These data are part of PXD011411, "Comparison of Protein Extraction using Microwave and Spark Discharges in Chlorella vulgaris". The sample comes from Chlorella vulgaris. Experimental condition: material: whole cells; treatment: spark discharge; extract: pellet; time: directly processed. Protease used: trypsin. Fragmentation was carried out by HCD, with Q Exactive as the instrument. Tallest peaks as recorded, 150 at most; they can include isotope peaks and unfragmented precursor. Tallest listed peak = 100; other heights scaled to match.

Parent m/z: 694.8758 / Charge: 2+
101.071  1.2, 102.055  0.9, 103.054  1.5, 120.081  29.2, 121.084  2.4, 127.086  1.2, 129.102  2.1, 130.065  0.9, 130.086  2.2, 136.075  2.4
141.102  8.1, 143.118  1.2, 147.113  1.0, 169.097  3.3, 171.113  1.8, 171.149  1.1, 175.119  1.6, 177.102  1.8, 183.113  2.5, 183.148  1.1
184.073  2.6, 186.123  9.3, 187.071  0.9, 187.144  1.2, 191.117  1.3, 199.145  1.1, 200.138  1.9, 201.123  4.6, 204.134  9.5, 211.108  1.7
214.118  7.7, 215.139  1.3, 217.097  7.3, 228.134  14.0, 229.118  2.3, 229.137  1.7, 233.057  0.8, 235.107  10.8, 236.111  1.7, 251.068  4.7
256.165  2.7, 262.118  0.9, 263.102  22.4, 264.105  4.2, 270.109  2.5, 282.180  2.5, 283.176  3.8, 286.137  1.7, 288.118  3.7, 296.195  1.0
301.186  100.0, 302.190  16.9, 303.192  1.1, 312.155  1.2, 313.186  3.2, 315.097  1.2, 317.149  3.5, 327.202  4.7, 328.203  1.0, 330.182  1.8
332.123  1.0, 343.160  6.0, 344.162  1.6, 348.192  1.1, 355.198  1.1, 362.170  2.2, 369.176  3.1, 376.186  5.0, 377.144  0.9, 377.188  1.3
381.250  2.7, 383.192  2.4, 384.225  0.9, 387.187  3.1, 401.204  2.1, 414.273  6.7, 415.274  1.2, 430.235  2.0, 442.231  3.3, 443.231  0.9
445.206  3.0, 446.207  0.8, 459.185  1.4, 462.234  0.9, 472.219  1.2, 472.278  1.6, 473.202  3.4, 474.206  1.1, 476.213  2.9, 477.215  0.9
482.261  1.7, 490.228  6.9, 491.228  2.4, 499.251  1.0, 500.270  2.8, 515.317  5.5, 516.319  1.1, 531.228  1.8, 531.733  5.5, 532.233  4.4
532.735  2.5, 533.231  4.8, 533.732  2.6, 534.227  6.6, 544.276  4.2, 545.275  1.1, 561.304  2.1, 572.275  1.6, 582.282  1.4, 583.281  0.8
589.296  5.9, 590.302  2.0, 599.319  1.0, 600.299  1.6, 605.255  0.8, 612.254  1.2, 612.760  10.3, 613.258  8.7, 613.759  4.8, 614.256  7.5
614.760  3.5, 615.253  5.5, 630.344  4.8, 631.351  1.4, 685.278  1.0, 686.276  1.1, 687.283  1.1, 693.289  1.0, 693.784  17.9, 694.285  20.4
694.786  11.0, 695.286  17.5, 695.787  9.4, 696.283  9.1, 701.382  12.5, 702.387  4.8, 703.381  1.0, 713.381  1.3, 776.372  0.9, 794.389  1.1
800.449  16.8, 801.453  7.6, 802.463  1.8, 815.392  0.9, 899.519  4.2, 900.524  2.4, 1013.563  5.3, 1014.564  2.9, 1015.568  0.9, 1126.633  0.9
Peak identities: none made
Sequence: not identified
Observed mass: 1387.737 Da